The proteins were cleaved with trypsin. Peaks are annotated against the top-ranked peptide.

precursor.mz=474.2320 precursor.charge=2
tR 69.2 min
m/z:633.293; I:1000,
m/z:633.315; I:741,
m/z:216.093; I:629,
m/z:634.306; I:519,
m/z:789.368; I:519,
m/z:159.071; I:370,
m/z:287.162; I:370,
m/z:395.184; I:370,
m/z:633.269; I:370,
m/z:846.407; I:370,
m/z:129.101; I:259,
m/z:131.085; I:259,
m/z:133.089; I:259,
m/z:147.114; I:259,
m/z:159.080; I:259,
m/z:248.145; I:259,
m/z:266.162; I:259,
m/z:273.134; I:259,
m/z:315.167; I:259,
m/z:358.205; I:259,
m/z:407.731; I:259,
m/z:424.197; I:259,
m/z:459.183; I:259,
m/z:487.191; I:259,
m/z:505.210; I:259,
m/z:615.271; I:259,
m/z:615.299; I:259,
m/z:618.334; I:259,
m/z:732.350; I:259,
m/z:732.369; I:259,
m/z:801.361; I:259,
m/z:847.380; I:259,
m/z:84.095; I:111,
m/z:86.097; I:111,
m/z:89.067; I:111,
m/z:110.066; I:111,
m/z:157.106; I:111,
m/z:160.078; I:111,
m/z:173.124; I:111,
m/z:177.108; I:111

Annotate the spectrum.
y1 147.11
y5 633.29
y6 732.37
y7 789.37
y7++ 395.18
y8 846.41
b2 159.08
b3 216.09
b4 315.17
b8 801.36
y1-H2O 129.10
y2-H2O 266.16
y5-H2O 615.30
a2 131.09
internal GEYH 487.19
y5 isotope 634.31

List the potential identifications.
TGGVGEYHK
Confidence: 99%
Not ruled out: none

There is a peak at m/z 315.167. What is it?
m/z 315.167 is due to b4, that is, the first 4 residues (TGGV), charge 1+.

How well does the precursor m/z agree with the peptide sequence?
A theoretical m/z of 474.2327 puts the error at -1.5 ppm.

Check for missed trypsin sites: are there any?
None present.

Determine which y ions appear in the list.
y1, y5, y6, y7 and y8.